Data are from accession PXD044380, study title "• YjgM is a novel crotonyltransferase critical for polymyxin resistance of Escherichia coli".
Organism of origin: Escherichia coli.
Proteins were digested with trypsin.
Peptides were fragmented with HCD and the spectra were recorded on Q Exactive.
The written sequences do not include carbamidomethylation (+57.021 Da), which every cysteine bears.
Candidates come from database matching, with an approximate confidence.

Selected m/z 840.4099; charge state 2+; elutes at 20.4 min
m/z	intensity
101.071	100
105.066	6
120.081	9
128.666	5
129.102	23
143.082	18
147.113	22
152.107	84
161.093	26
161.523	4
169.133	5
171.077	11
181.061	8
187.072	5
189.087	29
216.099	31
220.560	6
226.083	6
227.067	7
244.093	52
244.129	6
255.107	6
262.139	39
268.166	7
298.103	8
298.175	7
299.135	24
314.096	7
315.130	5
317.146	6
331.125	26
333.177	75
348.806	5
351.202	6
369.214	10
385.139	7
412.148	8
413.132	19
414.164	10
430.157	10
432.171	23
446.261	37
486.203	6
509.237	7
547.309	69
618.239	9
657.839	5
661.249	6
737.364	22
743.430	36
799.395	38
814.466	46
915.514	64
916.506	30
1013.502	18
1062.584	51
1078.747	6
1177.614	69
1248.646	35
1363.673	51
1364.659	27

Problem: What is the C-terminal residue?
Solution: Lysine, written K.

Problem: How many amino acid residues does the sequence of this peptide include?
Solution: 15 residues in total.

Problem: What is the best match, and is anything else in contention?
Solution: {"TSQDADFTAK[+68.0262]TIADK": 0.99}

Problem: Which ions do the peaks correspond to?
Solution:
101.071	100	immonium Q
105.066	6	n/a
120.081	9	immonium F
128.666	5	n/a
129.102	23	y1-H2O
143.082	18	n/a
147.113	22	y1
152.107	84	n/a
161.093	26	a2
161.523	4	n/a
169.133	5	n/a
171.077	11	b2-H2O
181.061	8	n/a
187.072	5	int(DA)
189.087	29	b2
216.099	31	int(SQ)
220.560	6	n/a
226.083	6	n/a
227.067	7	n/a
244.093	52	int(QD)
244.129	6	y2-H2O
255.107	6	n/a
262.139	39	y2
268.166	7	int(AK[+68.0262])
298.103	8	n/a
298.175	7	int(K[+68.0262]T)
299.135	24	b3-H2O
314.096	7	n/a
315.130	5	int(QDA)
317.146	6	b3
331.125	26	int(SQD)
333.177	75	y3
348.806	5	n/a
351.202	6	int(TAK[+68.0262]-H2O)
369.214	10	int(TAK[+68.0262])
385.139	7	n/a
412.148	8	n/a
413.132	19	n/a
414.164	10	b4-H2O
430.157	10	int(QDAD)
432.171	23	b4
446.261	37	y4
486.203	6	n/a
509.237	7	n/a
547.309	69	y5
618.239	9	b6
657.839	5	n/a
661.249	6	n/a
737.364	22	y13-H2O++
743.430	36	y6
799.395	38	n/a
814.466	46	y7
915.514	64	y8
916.506	30	n/a
1013.502	18	n/a
1062.584	51	y9
1078.747	6	n/a
1177.614	69	y10
1248.646	35	y11
1363.673	51	y12
1364.659	27	n/a

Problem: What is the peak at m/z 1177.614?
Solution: m/z 1177.614 is labelled y10, which refers to the last 10 residues (DFTAKTIADK), charge 1+.

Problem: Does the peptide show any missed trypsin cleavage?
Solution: It has none.

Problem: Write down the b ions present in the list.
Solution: b2, b3, b4 and b6.